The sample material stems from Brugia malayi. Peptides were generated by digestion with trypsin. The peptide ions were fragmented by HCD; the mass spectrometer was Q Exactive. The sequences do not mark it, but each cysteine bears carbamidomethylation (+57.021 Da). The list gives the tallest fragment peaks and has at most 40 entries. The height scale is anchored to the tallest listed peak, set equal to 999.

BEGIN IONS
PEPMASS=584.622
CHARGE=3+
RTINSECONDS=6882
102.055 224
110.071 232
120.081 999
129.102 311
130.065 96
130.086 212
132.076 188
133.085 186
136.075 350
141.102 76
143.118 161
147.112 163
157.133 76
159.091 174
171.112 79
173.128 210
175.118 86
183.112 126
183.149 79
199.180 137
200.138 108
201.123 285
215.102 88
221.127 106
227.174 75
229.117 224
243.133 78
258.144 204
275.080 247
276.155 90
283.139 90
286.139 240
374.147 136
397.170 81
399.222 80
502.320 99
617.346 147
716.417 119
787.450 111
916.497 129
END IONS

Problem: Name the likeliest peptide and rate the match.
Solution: NCVESFVEAVDLIEK
Match confidence: high, 99%

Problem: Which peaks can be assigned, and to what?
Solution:
imm(E)	102.055
imm(F)	120.081
y1-H2O+	129.102
y1-NH3+	130.086
y1+	147.112
y2-H2O+	258.144
b2+	275.080
y2+	276.155
internal-AVD	286.139
b3+	374.147
internal-VEAV	399.222
y4+	502.320
y5+	617.346
y6+	716.417
y7+	787.450
y8+	916.497

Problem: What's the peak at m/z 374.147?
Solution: The ion b3+ accounts for m/z 374.147: the first 3 residues (NCV), charge 1+.

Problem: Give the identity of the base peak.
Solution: That peak, m/z 120.081, is imm(F): the immonium ion of phenylalanine.